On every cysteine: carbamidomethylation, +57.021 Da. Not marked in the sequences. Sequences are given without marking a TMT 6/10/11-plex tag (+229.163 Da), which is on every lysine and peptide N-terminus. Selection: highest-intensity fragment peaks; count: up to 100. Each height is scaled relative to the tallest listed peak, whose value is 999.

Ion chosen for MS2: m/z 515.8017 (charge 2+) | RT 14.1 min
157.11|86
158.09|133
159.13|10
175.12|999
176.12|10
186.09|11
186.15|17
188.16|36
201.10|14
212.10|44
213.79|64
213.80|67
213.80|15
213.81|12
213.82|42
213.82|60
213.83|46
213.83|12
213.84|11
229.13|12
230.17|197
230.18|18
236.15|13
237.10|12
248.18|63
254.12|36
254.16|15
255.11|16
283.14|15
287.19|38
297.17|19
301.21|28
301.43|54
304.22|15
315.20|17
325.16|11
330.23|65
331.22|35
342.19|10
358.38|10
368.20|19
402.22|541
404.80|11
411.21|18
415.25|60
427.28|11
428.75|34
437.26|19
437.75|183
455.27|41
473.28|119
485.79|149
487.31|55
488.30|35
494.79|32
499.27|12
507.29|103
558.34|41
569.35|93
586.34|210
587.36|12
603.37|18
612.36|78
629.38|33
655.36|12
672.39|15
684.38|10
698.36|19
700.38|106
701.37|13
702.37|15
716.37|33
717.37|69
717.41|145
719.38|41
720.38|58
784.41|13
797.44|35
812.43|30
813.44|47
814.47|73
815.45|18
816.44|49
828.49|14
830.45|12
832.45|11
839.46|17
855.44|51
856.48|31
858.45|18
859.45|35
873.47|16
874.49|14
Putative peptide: GDIANRR, probability 0.75
Ions assigned: y1-H2O (157.11), y1-NH3 (158.09), y1 (175.12), int AN (186.09), cleaved tag (230.17), b1 (287.19), y5²⁺ (315.20), y2 (331.22), int ANR (342.19), b2 (402.22), b6²⁺ (428.75), int IANR (455.27), a3 (487.31), y4-NH3 (499.27), precursor-NH3²⁺ (507.29), a4 (558.34), b4 (586.34), y5-NH3 (612.36), y5 (629.38), a5 (672.39), b5 (700.38), a6 (828.49), b6-NH3 (839.46), b6 (856.48)

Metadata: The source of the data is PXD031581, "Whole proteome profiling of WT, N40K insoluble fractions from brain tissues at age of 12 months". The material is from Mus musculus. Sample details: run type: fraction series; material: hippocampus; time: 12 months of age; extract: RIPA-insoluble fraction (8 M urea, 2% SDS); tmt mix: wild type and N40K transgenic; fraction: 30. Peptides were produced with trypsin as the protease. Instrument used: Q Exactive HF. Fragmentation used: HCD.